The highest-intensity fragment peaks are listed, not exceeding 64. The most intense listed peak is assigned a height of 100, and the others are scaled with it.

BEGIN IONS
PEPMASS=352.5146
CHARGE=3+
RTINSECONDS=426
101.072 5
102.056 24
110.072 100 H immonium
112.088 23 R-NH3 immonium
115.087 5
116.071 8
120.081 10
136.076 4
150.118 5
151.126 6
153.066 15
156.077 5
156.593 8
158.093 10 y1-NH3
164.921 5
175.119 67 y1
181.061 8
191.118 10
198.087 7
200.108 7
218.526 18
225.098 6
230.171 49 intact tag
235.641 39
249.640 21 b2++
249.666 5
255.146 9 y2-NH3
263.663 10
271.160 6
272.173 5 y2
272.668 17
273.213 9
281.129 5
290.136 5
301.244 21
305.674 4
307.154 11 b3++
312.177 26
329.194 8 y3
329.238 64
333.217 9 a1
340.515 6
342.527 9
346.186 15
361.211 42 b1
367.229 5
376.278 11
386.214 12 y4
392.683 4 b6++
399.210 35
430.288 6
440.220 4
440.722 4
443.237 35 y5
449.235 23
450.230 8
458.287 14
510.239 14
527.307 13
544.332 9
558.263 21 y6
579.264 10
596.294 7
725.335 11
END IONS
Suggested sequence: [TMT6plex]-MHDGGGPR, 0.99
Modifications: a TMT 6/10/11-plex tag on the N-terminus
Elemental formula: C40[13C]4H71N14[15N]O13S
Precursor mass error: +3.7 ppm
Explained intensity: 43%
Backbone bonds with an ion: 7 of 7
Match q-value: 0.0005
Specificity: one end was not made by the enzyme
Stretches of unproven order: none

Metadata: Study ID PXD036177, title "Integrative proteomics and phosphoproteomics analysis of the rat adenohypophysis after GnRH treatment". This sample is of Rattus norvegicus origin. Experimental condition: material: adenohypophysis; multiplexed conditions: negative control and GnRH (gonadorelin) treated. Protein cleavage by trypsin. The spectra come from Q Exactive HF, and fragmentation was by HCD.